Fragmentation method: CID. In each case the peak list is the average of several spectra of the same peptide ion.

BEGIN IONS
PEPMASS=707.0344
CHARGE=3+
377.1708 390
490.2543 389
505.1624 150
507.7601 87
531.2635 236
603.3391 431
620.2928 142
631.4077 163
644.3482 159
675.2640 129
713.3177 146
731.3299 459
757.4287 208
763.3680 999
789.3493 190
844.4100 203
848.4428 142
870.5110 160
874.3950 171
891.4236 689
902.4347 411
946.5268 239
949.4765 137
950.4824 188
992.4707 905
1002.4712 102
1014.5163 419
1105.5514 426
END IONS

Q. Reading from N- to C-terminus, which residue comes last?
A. It is arginine (R).

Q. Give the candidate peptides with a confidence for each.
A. LIC[Carbamidomethyl]DTQLGILTQC[Carbamidomethyl]LLSDR (confidence 99%)

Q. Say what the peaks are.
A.
377.1708: y3
490.2543: y4
505.1624: internal C[Carbamidomethyl]DTQ
603.3391: y5
713.3177: b6-H2O
731.3299: b6
763.3680: y6
844.4100: b7
874.3950: y7-NH3
891.4236: y7
992.4707: y8
1014.5163: b9
1105.5514: y9

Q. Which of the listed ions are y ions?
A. y3, y4, y5, y6, y7, y8 and y9.

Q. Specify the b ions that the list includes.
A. b6, b7 and b9.